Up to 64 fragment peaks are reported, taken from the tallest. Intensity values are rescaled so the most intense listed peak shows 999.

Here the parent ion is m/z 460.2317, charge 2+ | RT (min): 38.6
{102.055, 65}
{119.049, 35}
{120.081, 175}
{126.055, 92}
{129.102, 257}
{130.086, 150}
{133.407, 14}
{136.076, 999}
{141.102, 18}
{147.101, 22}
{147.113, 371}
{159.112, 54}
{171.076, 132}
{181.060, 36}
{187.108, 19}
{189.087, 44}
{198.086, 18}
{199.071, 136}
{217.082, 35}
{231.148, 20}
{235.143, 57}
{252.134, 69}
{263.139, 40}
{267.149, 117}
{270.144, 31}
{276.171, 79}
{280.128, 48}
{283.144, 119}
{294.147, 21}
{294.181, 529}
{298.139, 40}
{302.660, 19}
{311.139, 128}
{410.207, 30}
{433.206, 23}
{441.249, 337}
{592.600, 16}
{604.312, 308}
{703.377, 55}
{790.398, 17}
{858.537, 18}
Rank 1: ESVYFFK
How sure: confident, 99%
Modified residues: none
Elemental formula: C46H62N8O12
Monoisotopic mass: 918.4487 Da
Error: +0.1 ppm
Share of listed intensity explained: 85%
Bonds covered: 5 of 6
Neutral mass: 918.449 Da
Residues whose order the peaks leave open: E1-S2
What each peak is: a1 (102.055) | F immonium (120.081) | y1-H2O (129.102) | y1-NH3 (130.086) | Y immonium (136.076) | y1 (147.113) | internal-SV-CO (159.112) | internal-SV (187.108) | a2 (189.087) | b2-H2O (199.071) | b2 (217.082) | internal-VY-CO (235.143) | internal-VY (263.139) | y2-H2O (276.171) | internal-YF-CO (283.144) | y4-NH3 2+ (294.147) | y2 (294.181) | b3-H2O (298.139) | y4 2+ (302.660) | internal-YF (311.139) | internal-VYF (410.207) | y3 (441.249) | y4 (604.312) | y5 (703.377)

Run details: The specimen is from Salmo salar. The sample: material: blood serum. Enzyme: trypsin. Acquisition: HCD on Q Exactive.